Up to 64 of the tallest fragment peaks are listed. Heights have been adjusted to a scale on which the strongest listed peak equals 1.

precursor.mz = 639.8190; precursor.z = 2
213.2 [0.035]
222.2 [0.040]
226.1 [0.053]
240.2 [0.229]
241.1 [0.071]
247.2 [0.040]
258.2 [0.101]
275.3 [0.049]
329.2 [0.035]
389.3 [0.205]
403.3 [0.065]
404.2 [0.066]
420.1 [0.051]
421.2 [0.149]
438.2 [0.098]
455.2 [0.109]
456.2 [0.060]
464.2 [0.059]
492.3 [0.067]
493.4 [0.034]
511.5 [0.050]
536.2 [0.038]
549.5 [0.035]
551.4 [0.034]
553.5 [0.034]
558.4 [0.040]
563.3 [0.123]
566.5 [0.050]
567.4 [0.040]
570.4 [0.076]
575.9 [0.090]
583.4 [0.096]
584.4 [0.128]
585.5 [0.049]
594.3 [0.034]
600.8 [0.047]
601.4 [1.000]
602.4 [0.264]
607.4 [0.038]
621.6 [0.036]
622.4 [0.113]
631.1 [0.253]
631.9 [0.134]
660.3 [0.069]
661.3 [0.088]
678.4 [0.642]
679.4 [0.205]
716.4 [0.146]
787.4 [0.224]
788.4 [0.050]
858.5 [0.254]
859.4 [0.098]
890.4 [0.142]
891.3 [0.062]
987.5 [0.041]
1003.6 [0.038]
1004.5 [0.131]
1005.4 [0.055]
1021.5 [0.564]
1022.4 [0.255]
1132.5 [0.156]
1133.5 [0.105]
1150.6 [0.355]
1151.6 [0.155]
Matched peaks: 240.2 b(2)-H2O, 258.2 b(2), 275.3 y(2), 389.3 y(3), 403.3 b(3)-H2O, 404.2 b(3)-NH3, 421.2 b(3), 464.2 a(4), 492.3 b(4), 563.3 b(5), 575.9 y(10)(2+), 583.4 y(5)-H2O, 584.4 y(5)-NH3, 585.5 y(5)-NH3 isotope, 601.4 y(5), 602.4 y(5) isotope, 631.1 parent-H2O(2+), 660.3 b(6)-H2O, 661.3 b(6)-NH3, 678.4 b(6), 679.4 b(6) isotope, 716.4 y(6), 787.4 y(7), 788.4 y(7) isotope, 858.5 y(8), 859.4 y(8) isotope, 890.4 b(8), 891.3 b(8) isotope, 987.5 b(9)-NH3, 1003.6 y(9)-H2O, 1004.5 b(9), 1005.4 b(9) isotope, 1021.5 y(9), 1022.4 y(9) isotope, 1132.5 b(10), 1150.6 y(10), 1151.6 y(10) isotope
Candidate sequences:
1. KEYAADPDNKK 99%
Mods: none
Formula: C55H87N15O20
Explained intensity: 81%
Bond coverage: 9 of 10

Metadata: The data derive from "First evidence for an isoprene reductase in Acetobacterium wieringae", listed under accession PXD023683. Conditions of this sample: organism: enrichment culture (Acetobacterium wieringae and Comamonas sp.); material: cells; medium: H2/bicarbonate minimal medium; treatment: isoprene; time: 10 days. Proteolysis was carried out with trypsin. How were the spectra acquired? On Orbitrap Fusion Lumos, using HCD. Fragment masses are of low resolution, good to about 0.5 m/z.